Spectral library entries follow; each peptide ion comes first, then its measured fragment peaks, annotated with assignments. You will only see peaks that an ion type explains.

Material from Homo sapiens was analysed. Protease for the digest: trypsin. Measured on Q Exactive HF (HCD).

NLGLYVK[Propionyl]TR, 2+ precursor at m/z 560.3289
86.097	41	L/I immonium
87.056	4	a1
136.076	8	Y immonium
143.118	4	int LG-CO
171.113	4	int LG
175.120	18	y1
200.140	85	a2
211.108	7	b2-NH3
228.135	51	b2
276.166	5	y2
285.156	27	b3
334.177	3	int GLY
398.242	3	b4
443.260	4	y3-NH3
460.291	14	y3
722.420	54	y5
835.506	16	y6
892.527	100	y7
ID confidence: 0.90